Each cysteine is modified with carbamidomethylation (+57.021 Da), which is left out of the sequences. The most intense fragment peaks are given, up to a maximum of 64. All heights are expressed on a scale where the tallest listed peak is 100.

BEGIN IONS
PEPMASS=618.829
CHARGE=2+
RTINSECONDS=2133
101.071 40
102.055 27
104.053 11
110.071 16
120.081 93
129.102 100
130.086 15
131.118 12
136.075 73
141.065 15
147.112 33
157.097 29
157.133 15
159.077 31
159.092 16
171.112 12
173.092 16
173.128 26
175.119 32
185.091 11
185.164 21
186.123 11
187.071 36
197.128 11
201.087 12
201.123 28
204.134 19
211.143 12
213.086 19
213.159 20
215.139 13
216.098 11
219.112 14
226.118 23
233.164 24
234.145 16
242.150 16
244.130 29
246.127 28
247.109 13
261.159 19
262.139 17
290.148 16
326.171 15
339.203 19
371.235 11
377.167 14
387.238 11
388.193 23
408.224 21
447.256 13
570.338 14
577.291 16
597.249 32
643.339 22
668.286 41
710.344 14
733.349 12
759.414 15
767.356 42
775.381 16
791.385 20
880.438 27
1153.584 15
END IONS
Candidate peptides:
- GVSLLVAGYDDK (99%)
Modified residues: none
Bonds covered: 9 of 11
Observed mass: 1235.643 Da
Termini: one end was not made by the enzyme
Residues the ladder does not order: G1-V2, G8-Y9
Peak annotations: a2 = 129.102 | y1-NH3 = 130.086 | Imm-Y = 136.075 | y1 = 147.112 | b2 = 157.097 | b3-H2O = 226.118 | b3 = 244.130 | y2 = 262.139 | b4-H2O = 339.203 | y3 = 377.167 | y5 = 597.249 | y6 = 668.286 | y7 = 767.356 | y8 = 880.438

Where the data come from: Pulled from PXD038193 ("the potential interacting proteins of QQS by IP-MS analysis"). The sample under study is from Arabidopsis thaliana. Sample details: material: anthers; time: flower stage 12-15; genotype: QQS overexpression (35S:QQS-Flag); extract: anti-FLAG immunoprecipitation. Digestion was done with trypsin. These are HCD spectra acquired on LTQ.